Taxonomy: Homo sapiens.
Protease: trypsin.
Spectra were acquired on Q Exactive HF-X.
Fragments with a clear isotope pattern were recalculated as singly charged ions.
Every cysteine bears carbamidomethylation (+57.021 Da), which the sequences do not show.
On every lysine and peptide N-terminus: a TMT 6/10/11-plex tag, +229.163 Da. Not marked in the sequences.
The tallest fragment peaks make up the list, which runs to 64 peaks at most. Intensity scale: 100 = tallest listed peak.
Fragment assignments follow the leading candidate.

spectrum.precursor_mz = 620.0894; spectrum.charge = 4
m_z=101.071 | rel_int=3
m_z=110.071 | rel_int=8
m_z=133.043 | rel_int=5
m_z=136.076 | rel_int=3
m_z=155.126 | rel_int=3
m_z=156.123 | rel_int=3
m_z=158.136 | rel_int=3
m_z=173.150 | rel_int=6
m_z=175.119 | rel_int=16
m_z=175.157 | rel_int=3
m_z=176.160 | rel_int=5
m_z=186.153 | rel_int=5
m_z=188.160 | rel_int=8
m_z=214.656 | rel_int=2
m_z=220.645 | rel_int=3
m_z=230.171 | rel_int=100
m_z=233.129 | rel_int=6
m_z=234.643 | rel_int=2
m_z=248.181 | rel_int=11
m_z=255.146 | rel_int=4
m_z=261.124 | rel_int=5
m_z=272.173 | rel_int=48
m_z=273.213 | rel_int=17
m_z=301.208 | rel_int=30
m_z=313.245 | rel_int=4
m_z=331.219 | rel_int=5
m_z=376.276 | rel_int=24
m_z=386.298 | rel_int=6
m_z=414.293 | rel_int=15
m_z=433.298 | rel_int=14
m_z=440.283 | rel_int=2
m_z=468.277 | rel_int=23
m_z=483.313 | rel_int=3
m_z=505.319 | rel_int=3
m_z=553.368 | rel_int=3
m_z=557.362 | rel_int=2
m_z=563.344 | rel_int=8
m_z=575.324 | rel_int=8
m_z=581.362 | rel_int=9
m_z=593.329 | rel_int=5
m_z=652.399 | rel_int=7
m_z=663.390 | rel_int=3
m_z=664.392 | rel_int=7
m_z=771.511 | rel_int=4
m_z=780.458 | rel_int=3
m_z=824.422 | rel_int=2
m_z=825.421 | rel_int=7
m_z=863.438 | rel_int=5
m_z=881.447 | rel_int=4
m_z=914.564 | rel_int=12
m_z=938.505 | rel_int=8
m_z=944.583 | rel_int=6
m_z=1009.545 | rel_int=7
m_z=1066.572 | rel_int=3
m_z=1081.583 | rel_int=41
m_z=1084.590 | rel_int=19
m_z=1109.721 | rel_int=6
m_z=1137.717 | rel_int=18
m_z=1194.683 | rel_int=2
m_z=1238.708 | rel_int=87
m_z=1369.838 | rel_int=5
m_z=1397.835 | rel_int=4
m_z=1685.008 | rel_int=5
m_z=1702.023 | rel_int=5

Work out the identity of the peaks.
  376.276 y1
  433.298 y2
  593.329 y3
  331.219 b1
  468.277 b2
  234.643 b2^2
  581.362 b3
  652.399 b4
  780.458 b5
  1137.717 b6
  1397.835 b8
  440.283 a2
  553.368 a3
  1109.721 a6
  1369.838 a8
  101.071 imm. Q
  110.071 imm. H
  133.043 imm. C(cam)
  136.076 imm. Y
  230.171 tag ion

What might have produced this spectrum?
THIAQKPYVCNNCGK
P(correct): 99%

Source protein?
Zinc finger protein 124 (ZNF124, Q15973), residues 283 to 297.

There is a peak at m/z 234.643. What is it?
m/z 234.643, ion b2^2, the first 2 residues (TH), charge 2+.

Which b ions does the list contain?
b1, b2, b3, b4, b5, b6 and b8.

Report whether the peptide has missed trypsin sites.
No.